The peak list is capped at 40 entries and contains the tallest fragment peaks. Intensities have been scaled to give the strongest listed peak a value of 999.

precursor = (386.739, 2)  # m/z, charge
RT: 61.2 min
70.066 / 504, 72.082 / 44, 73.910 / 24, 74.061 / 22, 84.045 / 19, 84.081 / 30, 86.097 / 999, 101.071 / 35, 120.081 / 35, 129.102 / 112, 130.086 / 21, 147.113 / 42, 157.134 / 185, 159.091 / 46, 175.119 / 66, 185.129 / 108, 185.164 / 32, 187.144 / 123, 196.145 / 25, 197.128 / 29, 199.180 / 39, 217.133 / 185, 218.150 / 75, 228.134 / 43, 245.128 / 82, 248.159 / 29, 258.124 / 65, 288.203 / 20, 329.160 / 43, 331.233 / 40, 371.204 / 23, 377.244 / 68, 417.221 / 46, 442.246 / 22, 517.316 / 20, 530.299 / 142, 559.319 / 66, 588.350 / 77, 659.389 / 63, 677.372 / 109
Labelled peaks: 147.113 (y1), 218.150 (y2), 331.233 (y3), 517.316 (y4), 588.350 (y5), 659.389 (y6), 185.129 (b2), 442.246 (b4), 129.102 (y1-H2O), 130.086 (y1-NH3), 157.134 (a2), 258.124 (int AW), 329.160 (int AAW), 84.081 (immonium K-NH3), 86.097 (immonium L/I), 159.091 (immonium W)
Assignment: LAAWIAK
Posterior probability: 99%
Runners-up: none
Chemical formula: C38H61N9O8; Monoisotopic mass: 771.4643 Da; Cleavages seen: 6 of 6; Cleavage: one end was not made by the enzyme; Residues whose order the peaks leave open: none

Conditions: The sample was prepared from Nematostella vectensis. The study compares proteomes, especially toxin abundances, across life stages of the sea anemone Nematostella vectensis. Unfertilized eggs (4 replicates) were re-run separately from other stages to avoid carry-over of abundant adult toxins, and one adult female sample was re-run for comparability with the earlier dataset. Digestion protease: trypsin. Mass spectrometer Q Exactive, fragmentation HCD.